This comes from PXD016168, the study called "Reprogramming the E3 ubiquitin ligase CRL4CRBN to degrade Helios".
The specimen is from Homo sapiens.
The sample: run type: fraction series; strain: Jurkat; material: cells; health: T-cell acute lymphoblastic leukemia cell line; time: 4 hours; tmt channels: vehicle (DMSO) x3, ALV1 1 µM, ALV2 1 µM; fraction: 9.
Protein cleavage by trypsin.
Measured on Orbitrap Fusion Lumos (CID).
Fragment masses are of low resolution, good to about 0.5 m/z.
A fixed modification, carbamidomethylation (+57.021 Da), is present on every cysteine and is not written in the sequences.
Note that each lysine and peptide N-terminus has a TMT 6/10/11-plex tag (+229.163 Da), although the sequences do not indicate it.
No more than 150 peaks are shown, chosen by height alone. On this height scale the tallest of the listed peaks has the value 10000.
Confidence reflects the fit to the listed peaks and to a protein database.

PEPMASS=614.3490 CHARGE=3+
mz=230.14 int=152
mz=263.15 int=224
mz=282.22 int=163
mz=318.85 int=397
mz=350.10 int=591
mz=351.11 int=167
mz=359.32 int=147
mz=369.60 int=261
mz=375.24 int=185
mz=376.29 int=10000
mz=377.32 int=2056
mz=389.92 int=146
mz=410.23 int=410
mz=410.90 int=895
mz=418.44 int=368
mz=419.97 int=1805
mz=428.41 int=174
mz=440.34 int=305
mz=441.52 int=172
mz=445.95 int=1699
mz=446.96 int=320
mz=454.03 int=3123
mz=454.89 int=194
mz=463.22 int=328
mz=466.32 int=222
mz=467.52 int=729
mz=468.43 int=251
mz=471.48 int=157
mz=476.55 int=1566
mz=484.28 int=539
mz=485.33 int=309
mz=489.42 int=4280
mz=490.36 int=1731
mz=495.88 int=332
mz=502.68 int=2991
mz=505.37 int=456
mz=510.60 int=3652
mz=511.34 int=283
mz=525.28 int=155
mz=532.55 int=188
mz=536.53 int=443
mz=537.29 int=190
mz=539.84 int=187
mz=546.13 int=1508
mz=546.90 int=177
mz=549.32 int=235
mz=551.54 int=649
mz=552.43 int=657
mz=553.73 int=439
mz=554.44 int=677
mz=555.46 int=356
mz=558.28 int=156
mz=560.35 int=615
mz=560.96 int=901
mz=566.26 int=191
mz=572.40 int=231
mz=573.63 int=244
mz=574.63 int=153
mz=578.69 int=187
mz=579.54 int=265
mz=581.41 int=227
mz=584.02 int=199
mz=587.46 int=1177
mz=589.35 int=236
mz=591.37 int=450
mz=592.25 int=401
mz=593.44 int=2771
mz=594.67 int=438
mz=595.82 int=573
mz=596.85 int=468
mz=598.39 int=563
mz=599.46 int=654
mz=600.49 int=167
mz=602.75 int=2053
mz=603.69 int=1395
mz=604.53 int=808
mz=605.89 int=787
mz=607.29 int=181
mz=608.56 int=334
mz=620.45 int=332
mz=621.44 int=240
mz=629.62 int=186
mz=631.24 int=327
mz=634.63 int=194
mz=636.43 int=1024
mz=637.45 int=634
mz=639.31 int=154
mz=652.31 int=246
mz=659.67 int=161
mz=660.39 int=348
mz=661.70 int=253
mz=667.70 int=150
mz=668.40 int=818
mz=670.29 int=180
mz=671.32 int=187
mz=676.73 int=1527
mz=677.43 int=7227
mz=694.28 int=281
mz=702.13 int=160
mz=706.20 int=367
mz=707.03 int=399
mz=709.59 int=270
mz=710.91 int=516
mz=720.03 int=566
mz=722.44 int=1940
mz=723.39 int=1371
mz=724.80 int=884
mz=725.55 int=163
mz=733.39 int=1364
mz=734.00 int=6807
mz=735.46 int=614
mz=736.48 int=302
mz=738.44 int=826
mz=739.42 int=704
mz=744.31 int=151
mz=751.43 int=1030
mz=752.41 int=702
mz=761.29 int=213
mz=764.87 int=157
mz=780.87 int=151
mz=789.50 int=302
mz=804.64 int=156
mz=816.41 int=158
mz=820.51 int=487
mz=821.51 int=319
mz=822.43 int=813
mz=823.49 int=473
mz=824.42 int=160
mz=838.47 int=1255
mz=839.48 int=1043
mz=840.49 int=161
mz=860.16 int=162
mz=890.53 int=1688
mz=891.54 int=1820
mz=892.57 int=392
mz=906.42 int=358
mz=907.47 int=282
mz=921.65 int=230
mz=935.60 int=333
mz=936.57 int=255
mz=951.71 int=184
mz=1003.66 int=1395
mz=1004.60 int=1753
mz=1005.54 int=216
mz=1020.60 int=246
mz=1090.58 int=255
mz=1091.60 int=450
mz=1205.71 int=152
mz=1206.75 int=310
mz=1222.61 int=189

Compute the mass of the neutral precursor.
Multiplying (m/z − 1.00728) by 3 gives a neutral mass of 1840.025 Da.

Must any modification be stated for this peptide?
Yes (oxidation on M10).

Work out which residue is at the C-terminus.
The residue is lysine (K).

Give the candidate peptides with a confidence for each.
1. VVYMPALSDM(ox)LK (confident, 99%)

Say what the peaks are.
376.29 (y1 +K) | 489.42 (y2 +L) | 636.43 (y3 +M(ox)) | 751.43 (y4 +D) | 838.47 (y5 +S) | 419.97 (y5++) | 476.55 (y6++ +L) | 560.35 (y8++ +PA) | 591.37 (b3 +VVY) | 722.44 (b4 +M) | 890.53 (b6 +PA) | 445.95 (b6++) | 1003.66 (b7 +L) | 1090.58 (b8 +S) | 546.13 (b8++) | 676.73 (b10++ +DM(ox)) | 820.51 (y5-H2O) | 1004.60 (y7-H2O) | 502.68 (b7++ or y7-H2O++) | 733.39 (b11++ or y4-H2O) | 377.32 (y1 13C) | 490.36 (y2 13C)

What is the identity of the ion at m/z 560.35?
m/z 560.35, ion y8++, the last 8 residues (PALSDMLK), charge 2+.

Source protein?
F-box/LRR-repeat protein 18 (FBXL18, Q96ME1), residues 574 to 585.

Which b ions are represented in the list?
b3, b4, b6, b7, b8 and b10.